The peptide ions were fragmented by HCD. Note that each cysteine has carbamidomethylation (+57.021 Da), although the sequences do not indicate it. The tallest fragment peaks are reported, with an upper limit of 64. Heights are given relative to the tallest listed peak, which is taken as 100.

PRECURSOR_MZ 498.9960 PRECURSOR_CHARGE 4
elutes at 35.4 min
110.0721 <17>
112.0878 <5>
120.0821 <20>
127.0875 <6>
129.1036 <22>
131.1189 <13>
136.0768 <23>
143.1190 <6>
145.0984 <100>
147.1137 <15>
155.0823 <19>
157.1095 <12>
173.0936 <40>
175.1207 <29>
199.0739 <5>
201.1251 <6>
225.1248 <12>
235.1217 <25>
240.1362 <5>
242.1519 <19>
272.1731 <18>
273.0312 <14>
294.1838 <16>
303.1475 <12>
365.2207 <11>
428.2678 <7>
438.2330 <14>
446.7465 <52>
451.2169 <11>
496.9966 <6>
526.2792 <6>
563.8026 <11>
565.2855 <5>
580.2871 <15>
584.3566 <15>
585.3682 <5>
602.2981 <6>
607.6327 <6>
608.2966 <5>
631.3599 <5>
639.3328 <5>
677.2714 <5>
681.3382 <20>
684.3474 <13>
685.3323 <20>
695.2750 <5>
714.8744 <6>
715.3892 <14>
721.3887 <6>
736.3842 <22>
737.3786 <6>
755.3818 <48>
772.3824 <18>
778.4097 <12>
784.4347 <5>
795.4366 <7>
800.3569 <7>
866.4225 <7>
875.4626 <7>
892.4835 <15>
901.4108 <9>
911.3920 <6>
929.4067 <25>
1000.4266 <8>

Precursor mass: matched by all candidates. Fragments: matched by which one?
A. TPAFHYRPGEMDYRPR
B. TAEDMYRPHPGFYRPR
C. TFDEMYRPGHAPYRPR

The answer is B. Matched fragment ions of the b and y series: 3 for A, 9 for B and 3 for C.

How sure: 99%
Annotation: 145.0984 is a2 | 446.7465 is y7++ | 173.0936 is b2 | 175.1207 is y1 | 235.1217 is internal PH | 136.0768 is imm. Y | 120.0821 is imm. F | 155.0823 is b2-H2O | 272.1731 is y2 | 110.0721 is imm. H | 892.4835 is y7 | 438.2330 is y7-NH3++ | 157.1095 is y1-H2O | 778.4097 is y6-NH3 | 563.8026 is y9++ | 451.2169 is internal MYR | 901.4108 is b15-NH3++ | 795.4366 is y6 | 875.4626 is y7-NH3 | 526.2792 is y12+++ | 607.6327 is y14+++ | 721.3887 is y5-NH3 | 714.8744 is y11-NH3++ | 112.0878 is imm. R-NH3